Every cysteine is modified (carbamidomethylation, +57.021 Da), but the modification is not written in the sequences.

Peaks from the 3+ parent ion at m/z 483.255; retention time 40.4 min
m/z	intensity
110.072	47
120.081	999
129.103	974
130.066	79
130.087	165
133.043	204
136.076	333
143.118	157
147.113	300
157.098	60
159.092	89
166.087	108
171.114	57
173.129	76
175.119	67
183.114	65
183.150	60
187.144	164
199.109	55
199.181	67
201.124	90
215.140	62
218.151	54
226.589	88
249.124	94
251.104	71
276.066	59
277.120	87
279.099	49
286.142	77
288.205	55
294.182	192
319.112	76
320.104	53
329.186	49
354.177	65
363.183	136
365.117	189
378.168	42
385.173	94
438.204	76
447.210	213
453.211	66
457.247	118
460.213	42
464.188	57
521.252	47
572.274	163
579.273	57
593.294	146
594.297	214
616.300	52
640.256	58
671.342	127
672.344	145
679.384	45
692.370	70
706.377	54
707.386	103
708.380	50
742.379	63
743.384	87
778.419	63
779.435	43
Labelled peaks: 147.113 is y1 +K, 294.182 is y2 +F, 457.247 is y3 +Y, 572.274 is y4 +D, 671.342 is y5 +V, 742.379 is y6 +A, 593.294 is b5, 706.377 is b6 +L, 129.103 is y1-H2O, 130.087 is y1-NH3, 363.183 is y6-NH3^2, 286.142 is internal AVD, 378.168 is internal VDY, 120.081 is imm(F), 136.076 is imm(Y)
Sequences that fit:
  KVYSDLAVDYFK - very strong
Chemical formula: C69H102N14O20
Calculated monoisotopic mass: 1446.7395 Da
Matched intensity: 49%
Cleavages seen: 7 of 11
Neutral mass: 1446.743 Da
Stretches of unproven order: K1-D5

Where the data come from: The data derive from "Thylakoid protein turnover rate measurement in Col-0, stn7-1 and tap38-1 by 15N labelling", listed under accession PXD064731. Source organism: Arabidopsis thaliana. Recorded for this sample: strain: Col-0; genotype: wild type; treatment: 15N metabolic labelling. Digest: trypsin. Instrument used: Orbitrap Exploris 240. Fragmentation used: HCD.